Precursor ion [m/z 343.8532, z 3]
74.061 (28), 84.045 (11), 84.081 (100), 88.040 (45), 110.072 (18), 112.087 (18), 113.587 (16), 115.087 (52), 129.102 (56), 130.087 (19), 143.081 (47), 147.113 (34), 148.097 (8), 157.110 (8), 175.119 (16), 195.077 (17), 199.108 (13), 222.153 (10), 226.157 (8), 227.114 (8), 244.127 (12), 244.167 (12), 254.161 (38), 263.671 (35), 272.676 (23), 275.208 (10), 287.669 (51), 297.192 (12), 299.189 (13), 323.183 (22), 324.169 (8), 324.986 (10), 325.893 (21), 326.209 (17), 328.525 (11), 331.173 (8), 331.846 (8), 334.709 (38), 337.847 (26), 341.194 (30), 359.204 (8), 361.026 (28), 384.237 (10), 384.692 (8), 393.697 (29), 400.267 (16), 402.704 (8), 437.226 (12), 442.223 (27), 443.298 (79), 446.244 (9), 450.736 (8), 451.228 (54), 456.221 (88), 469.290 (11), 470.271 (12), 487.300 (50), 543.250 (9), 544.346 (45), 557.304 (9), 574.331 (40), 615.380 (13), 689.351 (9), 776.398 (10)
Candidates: {"RPSDSSRPK": "confident"}
Chemical formula: C41H72N16O15 | Calculated mass: 1028.5363 Da | Share of listed intensity explained: 53% | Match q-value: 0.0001 | Source protein: SNW domain-containing protein 1 (SNW1, Q13573) | Protein positions: 516-524 | Taxon: Homo sapiens
Assigned peaks: 147.113 -> y1 +K | 74.061 -> y1(2+) | 244.167 -> y2 +P | 400.267 -> y3 +R | 487.300 -> y4 +S | 574.331 -> y5 +S | 287.669 -> y5(2+) | 437.226 -> y8(2+) +PSD | 254.161 -> b2 +RP | 341.194 -> b3 +S | 456.221 -> b4 +D | 543.250 -> b5 +S | 393.697 -> b7(2+) +SR | 442.223 -> b8(2+) +P | 129.102 -> y1-H2O | 130.087 -> y1-NH3 | 226.157 -> y2-H2O | 469.290 -> y4-H2O | 470.271 -> y4-NH3 | 557.304 -> y5-NH3 | 323.183 -> b3-H2O | 324.169 -> b3-NH3 | 384.692 -> b7-H2O(2+) | 337.847 -> p-H2O(3+) | 331.173 -> int. SSR | 84.081 -> K-NH3 immonium | 88.040 -> D immonium | 112.087 -> R-NH3 immonium

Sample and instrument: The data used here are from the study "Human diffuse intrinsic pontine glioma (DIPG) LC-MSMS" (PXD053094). This one is from Homo sapiens. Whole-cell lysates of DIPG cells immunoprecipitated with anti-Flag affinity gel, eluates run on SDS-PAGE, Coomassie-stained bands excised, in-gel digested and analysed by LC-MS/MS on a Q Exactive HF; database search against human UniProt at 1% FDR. The peptides come from proteins digested with trypsin. Fragmentation by HCD; spectra measured on Q Exactive HF.